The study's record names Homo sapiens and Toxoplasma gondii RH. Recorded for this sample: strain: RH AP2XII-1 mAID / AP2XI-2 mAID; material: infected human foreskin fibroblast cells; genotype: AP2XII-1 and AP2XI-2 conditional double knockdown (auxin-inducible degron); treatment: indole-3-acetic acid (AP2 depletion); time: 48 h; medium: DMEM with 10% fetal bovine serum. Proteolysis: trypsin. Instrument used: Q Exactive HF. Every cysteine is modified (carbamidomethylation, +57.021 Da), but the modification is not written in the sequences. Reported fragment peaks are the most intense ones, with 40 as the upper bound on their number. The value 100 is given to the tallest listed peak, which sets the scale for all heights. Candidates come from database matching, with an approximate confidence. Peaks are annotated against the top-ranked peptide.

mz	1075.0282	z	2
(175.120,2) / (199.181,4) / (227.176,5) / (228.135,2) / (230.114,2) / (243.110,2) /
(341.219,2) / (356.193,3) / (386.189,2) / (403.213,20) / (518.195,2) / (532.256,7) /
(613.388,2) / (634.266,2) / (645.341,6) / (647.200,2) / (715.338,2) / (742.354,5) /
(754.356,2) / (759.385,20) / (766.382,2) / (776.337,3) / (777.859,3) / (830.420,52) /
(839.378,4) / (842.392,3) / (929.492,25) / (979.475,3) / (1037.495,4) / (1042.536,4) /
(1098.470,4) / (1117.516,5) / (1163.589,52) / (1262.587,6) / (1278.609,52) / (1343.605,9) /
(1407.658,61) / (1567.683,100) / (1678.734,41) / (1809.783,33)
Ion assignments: {"y1 +R": 175.120, "y3 +PM": 403.213, "y4 +E": 532.256, "y5 +L": 645.341, "y6 +N": 759.385, "y7 +A": 830.420, "y8 +V": 929.492, "y10 +SF": 1163.589, "y11 +D": 1278.609, "y12 +E": 1407.658, "y13 +C": 1567.683, "y15 +NQ": 1809.783, "b2 +IL": 227.176, "y3-17": 386.189, "y6-17": 742.354, "y14-17": 1678.734, "y14-18(2+)": 839.378, "a2": 199.181, "internal IN": 228.135, "internal NQ": 243.110, "internal LIN": 341.219, "internal INQ": 356.193}
Peptide call: ILINQCEDSFVANLEPMR - very high, 99%
Mods: only the fixed ones
Elemental formula: C92H149N25O30S2
Theoretical neutral mass: 2148.0344 Da
Mass error: +3.5 ppm
Share of listed intensity explained: 89%
Cleavages seen: 13 of 17
Protein's organism: Toxoplasma gondii
Precursor neutral mass: 2148.042 Da
Order not shown by the fragments: N4-Q5, S9-F10, P16-M17